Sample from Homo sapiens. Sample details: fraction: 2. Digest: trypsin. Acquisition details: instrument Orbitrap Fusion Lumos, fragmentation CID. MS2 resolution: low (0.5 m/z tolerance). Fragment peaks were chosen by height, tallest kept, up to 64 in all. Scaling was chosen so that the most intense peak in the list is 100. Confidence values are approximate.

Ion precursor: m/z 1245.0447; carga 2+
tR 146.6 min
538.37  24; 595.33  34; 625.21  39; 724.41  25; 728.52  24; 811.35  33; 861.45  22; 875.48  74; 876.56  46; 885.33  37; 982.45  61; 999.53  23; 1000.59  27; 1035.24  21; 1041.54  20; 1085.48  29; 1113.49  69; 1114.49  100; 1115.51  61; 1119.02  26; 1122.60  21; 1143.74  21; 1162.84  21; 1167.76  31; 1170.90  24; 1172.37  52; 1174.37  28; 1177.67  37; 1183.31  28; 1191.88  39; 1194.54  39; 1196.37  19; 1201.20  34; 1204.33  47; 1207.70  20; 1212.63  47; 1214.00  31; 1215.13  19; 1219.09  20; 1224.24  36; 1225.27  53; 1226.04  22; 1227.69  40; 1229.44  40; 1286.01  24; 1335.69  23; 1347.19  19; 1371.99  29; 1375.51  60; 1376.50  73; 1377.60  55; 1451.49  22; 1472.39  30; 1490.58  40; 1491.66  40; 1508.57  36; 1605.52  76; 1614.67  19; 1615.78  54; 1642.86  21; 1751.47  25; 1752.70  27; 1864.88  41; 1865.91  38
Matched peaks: 538.37 [y4], 625.21 [y5], 885.33 [y7], 999.53 [y8], 1114.49 [y9], 1376.50 [y11], 595.33 [b3], 724.41 [b4], 811.35 [b5], 982.45 [b7], 1113.49 [b8], 1375.51 [b10], 1490.58 [b11], 1864.88 [b14], 1085.48 [a8], 1115.51 [y9 isotope], 1377.60 [y11 isotope], 1491.66 [b11 isotope], 1865.91 [b14 isotope]
Peptide: [+229.1629]-YSDESGNMDFDNFISC[+47.9847]LVR
Estimated probability: 0.75
Could also be: [+229.1629]-YSDESGNMFDDNFISC[+47.9847]LVR [0.05]
The order of two neighbouring residues is in doubt.